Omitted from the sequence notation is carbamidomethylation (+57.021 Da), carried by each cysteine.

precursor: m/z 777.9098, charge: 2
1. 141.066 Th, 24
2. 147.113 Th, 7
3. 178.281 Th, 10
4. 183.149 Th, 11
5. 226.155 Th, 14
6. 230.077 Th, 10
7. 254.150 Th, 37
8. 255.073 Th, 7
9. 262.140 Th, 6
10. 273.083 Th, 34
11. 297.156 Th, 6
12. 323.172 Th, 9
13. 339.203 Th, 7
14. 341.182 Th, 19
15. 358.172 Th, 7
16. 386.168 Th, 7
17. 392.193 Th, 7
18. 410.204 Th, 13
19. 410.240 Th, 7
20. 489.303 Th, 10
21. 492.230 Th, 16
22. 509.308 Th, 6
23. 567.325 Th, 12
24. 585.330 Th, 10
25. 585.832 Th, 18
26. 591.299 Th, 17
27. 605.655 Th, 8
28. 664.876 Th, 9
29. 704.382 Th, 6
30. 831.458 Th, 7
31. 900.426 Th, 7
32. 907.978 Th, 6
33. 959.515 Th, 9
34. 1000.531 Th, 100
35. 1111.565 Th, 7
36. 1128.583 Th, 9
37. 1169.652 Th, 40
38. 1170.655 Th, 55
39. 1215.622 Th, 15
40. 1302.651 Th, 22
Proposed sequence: [Carbamyl]-DNLPLQENVTIQK (prob. 70%)
Neutral mass: 1553.805 Da
Assignments: y(1) at 147.113 | b(2)-H2O at 255.073 | b(2) at 273.083 | int. PLQ at 339.203 | a(3) at 358.172 | b(3) at 386.168 | y(4) at 489.303 | y(10)(2+) at 585.330 | y(7) at 831.458 | y(8) at 959.515 | y(10) at 1169.652 | y(10) iso1 at 1170.655

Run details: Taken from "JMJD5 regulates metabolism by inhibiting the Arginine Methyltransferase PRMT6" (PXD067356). The study covers Homo sapiens and Mus musculus. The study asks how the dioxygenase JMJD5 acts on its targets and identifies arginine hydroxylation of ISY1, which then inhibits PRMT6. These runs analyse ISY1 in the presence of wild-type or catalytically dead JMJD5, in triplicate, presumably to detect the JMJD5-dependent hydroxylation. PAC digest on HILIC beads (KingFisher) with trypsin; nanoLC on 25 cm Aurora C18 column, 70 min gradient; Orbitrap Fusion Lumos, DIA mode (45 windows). Sample conditions: genotype: JMJD5 catalytically dead mutant. Digestion of the proteins employed trypsin. Spectra were recorded on Orbitrap Fusion Lumos using HCD fragmentation.